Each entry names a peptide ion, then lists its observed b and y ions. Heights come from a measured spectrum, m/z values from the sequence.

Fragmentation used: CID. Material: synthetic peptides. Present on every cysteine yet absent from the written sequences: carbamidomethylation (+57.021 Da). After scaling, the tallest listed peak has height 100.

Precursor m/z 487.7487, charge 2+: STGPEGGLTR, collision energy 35
175.119	2	y1
189.087	8	b2
276.167	4	y2
343.161	3	b4
365.198	26	y7 2+
389.251	2	y3
393.709	100	y8 2+
444.233	6	y9 2+
446.272	7	y4
472.204	4	b5
503.294	16	y5
529.225	1	b6
632.336	6	y6
729.389	12	y7
786.410	42	y8
800.378	1	b9

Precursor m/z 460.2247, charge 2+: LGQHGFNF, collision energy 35
166.086	63	y1
171.113	7	b2
280.129	37	y2
320.664	5	b6 2+
375.172	2	y6 2+
377.685	88	b7 2+
403.683	7	y7 2+
427.198	10	y3
436.230	29	b4
484.219	7	y4
493.252	7	b5
621.278	7	y5
640.320	63	b6
749.337	5	y6
754.363	100	b7
806.358	10	y7

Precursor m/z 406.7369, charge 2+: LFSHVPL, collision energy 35
132.102	2	y1
229.155	68	y2
233.145	65	y4 2+
261.160	35	b2
276.661	1	y5 2+
292.663	3	b5 2+
328.223	8	y3
341.190	31	b6 2+
348.192	3	b3
350.195	4	y6 2+
465.282	1	y4
485.251	4	b4
552.314	100	y5
584.319	66	b5
681.372	6	b6
699.382	18	y6

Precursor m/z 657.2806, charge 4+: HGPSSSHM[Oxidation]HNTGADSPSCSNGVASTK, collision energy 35
248.160	5	y2
335.193	14	y3
338.685	2	y7 2+
382.201	3	y8 2+
406.230	24	y4
462.216	14	y9 2+
478.193	12	b14 3+
505.298	5	y5
507.204	43	b15 3+
539.555	19	b16 3+
553.237	3	b6
554.259	76	y11 2+
562.320	36	y6
568.566	48	b17 3+
597.775	12	y12 2+
621.909	10	b18 3+
623.755	3	b12 2+
646.276	3	y19 3+
650.920	3	b19 3+
676.362	19	y7
688.934	31	b20 3+
690.295	5	b7
707.941	24	b21 3+
716.787	41	b14 2+
719.317	2	y15 2+
740.964	43	b22 3+
760.303	100	b15 2+
763.394	33	y8
764.643	45	b23 3+
793.654	21	b24 3+
808.829	3	b16 2+
827.336	5	b25 3+
852.345	17	b17 2+
923.425	19	y9
932.360	5	b18 2+
1010.457	9	y10
1061.409	3	b21 2+
1107.510	7	y11

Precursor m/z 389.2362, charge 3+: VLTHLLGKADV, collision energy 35
213.160	7	b2
339.221	1	b6 2+
358.221	2	y7 2+
426.751	2	y8 2+
451.266	2	b4
477.274	100	y9 2+
489.267	5	y5
524.811	4	b10 2+
533.816	25	y10 2+
602.351	3	y6
715.435	2	y7